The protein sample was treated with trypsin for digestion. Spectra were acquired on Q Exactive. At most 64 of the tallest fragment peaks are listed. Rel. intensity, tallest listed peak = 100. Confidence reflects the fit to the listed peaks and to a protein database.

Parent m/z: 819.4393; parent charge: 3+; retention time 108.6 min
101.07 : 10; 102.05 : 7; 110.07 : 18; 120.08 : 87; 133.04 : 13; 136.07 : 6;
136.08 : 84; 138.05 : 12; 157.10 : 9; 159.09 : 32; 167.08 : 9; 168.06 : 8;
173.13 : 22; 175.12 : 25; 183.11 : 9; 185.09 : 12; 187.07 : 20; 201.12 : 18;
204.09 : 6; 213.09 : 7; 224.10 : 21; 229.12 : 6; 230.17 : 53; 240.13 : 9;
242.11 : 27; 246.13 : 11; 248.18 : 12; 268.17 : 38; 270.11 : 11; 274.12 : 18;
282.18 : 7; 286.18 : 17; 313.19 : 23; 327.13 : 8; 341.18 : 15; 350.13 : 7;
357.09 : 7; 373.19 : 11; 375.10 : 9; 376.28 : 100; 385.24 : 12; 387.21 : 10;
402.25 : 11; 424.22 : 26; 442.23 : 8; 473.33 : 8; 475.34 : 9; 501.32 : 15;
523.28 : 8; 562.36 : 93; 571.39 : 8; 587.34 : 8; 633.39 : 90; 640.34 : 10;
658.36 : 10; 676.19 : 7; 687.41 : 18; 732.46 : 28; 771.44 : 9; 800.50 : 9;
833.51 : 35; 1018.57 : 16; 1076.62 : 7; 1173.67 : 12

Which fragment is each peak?
376.28 y1, 562.36 y2, 633.39 y3, 732.46 y4, 833.51 y5, 1076.62 y8, 1173.67 y9, 587.34 y9 2+, 286.18 b3, 385.24 b4, 658.36 b6, 771.44 b7, 268.17 b3-H2O, 640.34 b6-H2O, 157.10 int(GV), 167.08 int(PS-H2O), 173.13 int(IS-CO), 183.11 int(IS-H2O), 185.09 int(PS), 201.12 int(IS), 224.10 int(PSG-H2O), 242.11 int(PSG), 246.13 int(C[Carbamidomethyl]L-CO), 274.12 int(C[Carbamidomethyl]L), 341.18 int(PSGV), 350.13 int(SDF), 373.19 int(LVC[Carbamidomethyl]), 387.21 int(C[Carbamidomethyl]LI), 442.23 int(PSGVT), 120.08 imm F, 133.04 imm C(cam), 136.08 imm Y, 159.09 imm W, 230.17 cleaved tag

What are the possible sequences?
1. ATLVC[Carbamidomethyl]LISDFYPSGVTVAWK[TMT6plex]: 0.99

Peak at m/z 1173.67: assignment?
The m/z 1173.67 peak is y9, meaning the last 9 residues (PSGVTVAWK), charge 1+.

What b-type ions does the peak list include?
b3, b4, b6 and b7.